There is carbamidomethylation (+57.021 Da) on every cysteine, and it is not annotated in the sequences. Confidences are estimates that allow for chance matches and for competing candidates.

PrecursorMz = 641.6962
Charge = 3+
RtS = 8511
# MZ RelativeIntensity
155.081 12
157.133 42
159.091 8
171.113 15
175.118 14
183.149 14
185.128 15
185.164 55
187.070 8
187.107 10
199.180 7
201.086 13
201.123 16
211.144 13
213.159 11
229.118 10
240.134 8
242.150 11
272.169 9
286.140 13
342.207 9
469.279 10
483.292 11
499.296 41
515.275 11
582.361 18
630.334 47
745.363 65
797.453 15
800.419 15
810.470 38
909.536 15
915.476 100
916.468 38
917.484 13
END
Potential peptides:
#1 LVGAGALLDVVGIDMGGLRP - near certain, 99%
PTMs: none
Molecular formula: C85H147N23O25S
Theoretical neutral mass: 1922.0659 Da
Precursor mass error: +0.4 ppm
Bond coverage: 10 of 19
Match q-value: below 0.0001
Source protein: Histidine ammonia-lyase (hutH, Q5LRD8)
Residues: 493-512
Organism: Ruegeria pomeroyi
Observed mass: 1922.067 Da
Identified fragments: y9 915.48 | y7 745.36 | a2 185.16 | y6 630.33 | int AL-CO 157.13 | y5 499.30 | b9 810.47 | b7 582.36 | int LD-CO 201.12 | int AL 185.13 | b10 909.54 | int GI 171.11 | int GID 286.14 | int GAL 242.15 | b2 213.16 | b6 469.28 | int LD 229.12 | y2 272.17

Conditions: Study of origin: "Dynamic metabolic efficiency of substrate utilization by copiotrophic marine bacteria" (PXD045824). Species listed for the study: Alteromonas macleodii and Ruegeria pomeroyi DSS-3. Conditions of this sample: strain: DSS-3; material: cells; medium: acetate. Cleavage enzyme: trypsin. Recorded on Orbitrap Fusion.